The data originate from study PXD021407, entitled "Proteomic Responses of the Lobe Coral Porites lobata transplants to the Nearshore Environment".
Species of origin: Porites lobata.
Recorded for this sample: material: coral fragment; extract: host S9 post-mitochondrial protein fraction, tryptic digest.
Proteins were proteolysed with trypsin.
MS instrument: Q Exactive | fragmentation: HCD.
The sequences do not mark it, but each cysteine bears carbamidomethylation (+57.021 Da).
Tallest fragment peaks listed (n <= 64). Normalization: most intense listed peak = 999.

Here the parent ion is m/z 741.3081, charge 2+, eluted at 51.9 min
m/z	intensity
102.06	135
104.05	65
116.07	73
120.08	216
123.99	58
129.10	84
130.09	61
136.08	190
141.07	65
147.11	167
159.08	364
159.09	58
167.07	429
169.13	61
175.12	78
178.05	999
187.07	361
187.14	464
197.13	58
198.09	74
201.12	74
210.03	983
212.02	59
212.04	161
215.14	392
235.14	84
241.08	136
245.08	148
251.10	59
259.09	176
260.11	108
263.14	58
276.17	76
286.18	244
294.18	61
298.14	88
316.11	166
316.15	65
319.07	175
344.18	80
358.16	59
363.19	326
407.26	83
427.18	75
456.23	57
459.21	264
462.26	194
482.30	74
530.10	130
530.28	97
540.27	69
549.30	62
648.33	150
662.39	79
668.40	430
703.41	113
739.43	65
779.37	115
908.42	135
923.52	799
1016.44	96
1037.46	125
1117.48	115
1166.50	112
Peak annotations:
y1 +K	147.11
y3 +SE	363.19
y4 +V	462.26
y5 +W	648.33
y6 +M	779.37
y7 +E	908.42
y8 +E	1037.46
y9 +E	1166.50
b2 +DA	187.07
b3 +E	316.11
y1-H2O	129.10
y1-NH3	130.09
a2	159.08
int VSE-H2O	298.14
int VSE	316.15
Imm-E	102.06
Imm-M	104.05
Imm-W	159.09
Potential peptides:
#1 DAEEEEMWVSEK | firm, 99%
Theoretical neutral mass: 1480.6028 Da; Precursor error: -0.8 ppm; Share of listed intensity explained: 25%; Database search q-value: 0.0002; Taxon: Porites lobata; Neutral mass: 1480.602 Da; Residues whose order the peaks leave open: D1-A2, S10-E11